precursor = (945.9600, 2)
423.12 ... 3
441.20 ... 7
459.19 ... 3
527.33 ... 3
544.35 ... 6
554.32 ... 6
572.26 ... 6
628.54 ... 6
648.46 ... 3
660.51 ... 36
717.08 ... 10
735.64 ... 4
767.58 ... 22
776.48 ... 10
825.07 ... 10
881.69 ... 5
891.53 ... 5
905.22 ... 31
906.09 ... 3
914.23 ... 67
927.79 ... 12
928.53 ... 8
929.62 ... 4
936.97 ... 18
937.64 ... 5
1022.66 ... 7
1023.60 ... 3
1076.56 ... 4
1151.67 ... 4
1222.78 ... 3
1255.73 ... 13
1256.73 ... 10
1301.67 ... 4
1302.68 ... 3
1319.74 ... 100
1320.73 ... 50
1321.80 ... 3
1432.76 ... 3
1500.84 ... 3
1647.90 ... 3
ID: ELDTLPAEMDKTGVM(+15.99)PK [0.99]
Modifications: oxidation on M15; Molecular formula: C80H135N19O29S2; Monoisotopic mass: 1889.9115 Da; Mass error: -3.2 ppm; Bonds covered: 13 of 16; Order taken from the database: T12-V14, P16-K17
Annotation:
423.12 ... 3 <unassigned>
441.20 ... 7 <b4-H2O>
459.19 ... 3 <b4>
527.33 ... 3 <unassigned>
544.35 ... 6 <a5>
554.32 ... 6 <b5-H2O>
572.26 ... 6 <b5>
628.54 ... 6 <unassigned>
648.46 ... 3 <y6>
660.51 ... 36 <y12(2+)>
717.08 ... 10 <y13(2+)>
735.64 ... 4 <unassigned>
767.58 ... 22 <y14(2+)>
776.48 ... 10 <y7>
825.07 ... 10 <y15(2+)>
881.69 ... 5 <y16(2+)>
891.53 ... 5 <y8>
905.22 ... 31 <unassigned>
906.09 ... 3 <unassigned>
914.23 ... 67 <unassigned>
927.79 ... 12 <unassigned>
928.53 ... 8 <unassigned>
929.62 ... 4 <unassigned>
936.97 ... 18 <precursor-H2O(2+)>
937.64 ... 5 <unassigned>
1022.66 ... 7 <y9>
1023.60 ... 3 <y9+i>
1076.56 ... 4 <unassigned>
1151.67 ... 4 <y10>
1222.78 ... 3 <y11>
1255.73 ... 13 <unassigned>
1256.73 ... 10 <unassigned>
1301.67 ... 4 <y12-H2O>
1302.68 ... 3 <unassigned>
1319.74 ... 100 <y12>
1320.73 ... 50 <y12+i>
1321.80 ... 3 <unassigned>
1432.76 ... 3 <y13>
1500.84 ... 3 <b14>
1647.90 ... 3 <b15>

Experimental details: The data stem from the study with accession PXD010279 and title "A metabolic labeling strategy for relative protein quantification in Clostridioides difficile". Sample organism: Clostridioides difficile 630. Recorded for this sample: strain: 630Δerm; material: cells; extract: cytosolic protein fraction; medium: brain heart infusion (BHI) complex medium; time: late exponential phase; internal standard: 15N-labelled cells grown on 15N-CDCM. Proteins were subjected to digestion with trypsin. Run on LTQ Orbitrap Velos, fragmented with CID. Fragments were measured at unit resolution, so match them within 0.5 m/z.